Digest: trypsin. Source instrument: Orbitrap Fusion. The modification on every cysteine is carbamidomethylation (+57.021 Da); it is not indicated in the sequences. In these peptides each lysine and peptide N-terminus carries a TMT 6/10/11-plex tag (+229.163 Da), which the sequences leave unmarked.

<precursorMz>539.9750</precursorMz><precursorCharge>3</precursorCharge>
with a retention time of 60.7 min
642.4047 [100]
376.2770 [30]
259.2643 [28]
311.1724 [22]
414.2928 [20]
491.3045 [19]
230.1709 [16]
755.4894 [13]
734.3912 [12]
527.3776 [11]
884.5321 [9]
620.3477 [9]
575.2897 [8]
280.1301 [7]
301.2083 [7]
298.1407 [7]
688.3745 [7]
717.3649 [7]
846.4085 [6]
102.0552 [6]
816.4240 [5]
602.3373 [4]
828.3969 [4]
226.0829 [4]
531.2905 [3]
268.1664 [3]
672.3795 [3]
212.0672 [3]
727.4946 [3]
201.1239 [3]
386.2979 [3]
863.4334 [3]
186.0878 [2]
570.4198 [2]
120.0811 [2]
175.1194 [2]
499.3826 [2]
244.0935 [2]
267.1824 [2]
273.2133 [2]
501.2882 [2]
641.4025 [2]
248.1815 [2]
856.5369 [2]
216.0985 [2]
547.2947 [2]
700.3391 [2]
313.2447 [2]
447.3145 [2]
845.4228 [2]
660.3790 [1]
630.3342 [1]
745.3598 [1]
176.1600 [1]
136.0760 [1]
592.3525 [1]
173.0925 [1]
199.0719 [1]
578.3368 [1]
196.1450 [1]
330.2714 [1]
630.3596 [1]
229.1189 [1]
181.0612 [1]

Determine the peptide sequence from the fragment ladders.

In neutral form, the 3+ precursor at m/z 539.9750 has a mass of 1616.903 Da.

y series (read from the C-terminus; start 19.018, water plus a proton):
y1 376.2770: +357.2592 = K(+229.16)
y2 491.3045: +115.0275 = D
y3 620.3477: +129.0432 = E
y4 734.3912: +114.0435 = N
y5 863.4334: +129.0422 = E
Delta mass, final y ion to intact peptide (MH+): 754.48 = a stretch that the mass alone does not identify

b ladder as read from the N-terminus, with a proton (1.007) as the base:
b1 301.2083: +300.2010 = A with the terminal +229.16
b2 414.2928: +113.0845 = L/I
b3 527.3776: +113.0848 = L/I
b4 642.4047: +115.0271 = D
b5 755.4894: +113.0847 = L/I
b6 884.5321: +129.0427 = E

The peptide ALIDIENEDK is the match, with a theoretical mass of 1616.903 Da. Telling L from I takes more than these masses.

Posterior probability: 0.99
Peak assignments: 642.4047 -> b4 | 376.2770 -> y1 | 414.2928 -> b2 | 491.3045 -> y2 | 230.1709 -> cleaved tag | 755.4894 -> b5 | 734.3912 -> y4 | 527.3776 -> b3 | 884.5321 -> b6 | 620.3477 -> y3 | 301.2083 -> b1 | 717.3649 -> y4-NH3 | 846.4085 -> y5-NH3 | 102.0552 -> E immonium | 602.3373 -> y3-H2O | 226.0829 -> int EN-H2O | 727.4946 -> a5 | 201.1239 -> int ID-CO | 386.2979 -> a2 | 863.4334 -> y5 | 499.3826 -> a3 | 244.0935 -> int EN | 273.2133 -> a1 | 856.5369 -> a6 | 216.0985 -> int EN-CO | 845.4228 -> y5-H2O | 229.1189 -> int ID
Looks chimeric with: SEELIGEVVQER/3 at m/z 539.63, with 175.1194 -> y1 | 531.2905 -> y4 | 575.2897 -> b3 | 630.3596 -> y5 | 688.3745 -> b4 | 816.4240 -> y7